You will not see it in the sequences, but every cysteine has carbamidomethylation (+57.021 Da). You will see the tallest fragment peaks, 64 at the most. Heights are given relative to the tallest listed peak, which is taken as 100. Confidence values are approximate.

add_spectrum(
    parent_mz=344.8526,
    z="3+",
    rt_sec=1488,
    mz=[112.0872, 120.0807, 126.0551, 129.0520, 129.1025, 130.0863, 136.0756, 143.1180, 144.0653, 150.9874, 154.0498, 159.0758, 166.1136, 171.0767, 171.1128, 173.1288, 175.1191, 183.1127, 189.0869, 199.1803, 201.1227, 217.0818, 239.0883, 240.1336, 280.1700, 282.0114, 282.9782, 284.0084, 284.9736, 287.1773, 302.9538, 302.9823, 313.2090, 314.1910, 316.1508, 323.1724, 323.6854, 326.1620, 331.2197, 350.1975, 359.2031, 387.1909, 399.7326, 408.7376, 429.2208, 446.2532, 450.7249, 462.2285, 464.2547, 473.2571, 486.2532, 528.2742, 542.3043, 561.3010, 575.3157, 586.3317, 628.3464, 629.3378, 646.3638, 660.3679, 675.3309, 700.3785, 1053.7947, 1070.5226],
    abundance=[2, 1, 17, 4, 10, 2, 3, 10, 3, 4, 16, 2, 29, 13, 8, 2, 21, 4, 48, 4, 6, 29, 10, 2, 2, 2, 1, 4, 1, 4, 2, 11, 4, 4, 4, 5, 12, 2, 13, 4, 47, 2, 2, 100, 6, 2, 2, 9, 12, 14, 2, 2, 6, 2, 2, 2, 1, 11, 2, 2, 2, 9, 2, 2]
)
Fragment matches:
175.1191	y1+
331.2197	y2+
166.1136	y2++
280.1700	y4++
646.3638	y5+
323.6854	y5++
359.2031	y6++
408.7376	y7++
473.2571	y8++
217.0818	b2+
316.1508	b3+
387.1909	b4+
313.2090	y2-H2O+
314.1910	y2-NH3+
429.2208	y3-NH3+
542.3043	y4-NH3+
628.3464	y5-H2O+
629.3378	y5-NH3+
700.3785	y6-NH3+
350.1975	y6-H2O++
399.7326	y7-H2O++
464.2547	y8-H2O++
189.0869	a2+
143.1180	internal VA-CO
159.0758	internal AS
171.1128	internal VA
173.1288	internal SI-CO
183.1127	internal SI-H2O
201.1227	internal SI
112.0872	imm. R-NH3
Peptide candidates:
#1 SEVASIDRR, probability 0.99
Mods: none; Formula: C41H73N15O16; Protein match: AT-rich interactive domain-containing protein 4B (ARID4B, Q4LE39); Species: Homo sapiens; Residues the ladder does not order: I6-D7

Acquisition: The sample originates from Homo sapiens. Digestion of the proteins employed trypsin. Fragmentation was done with HCD.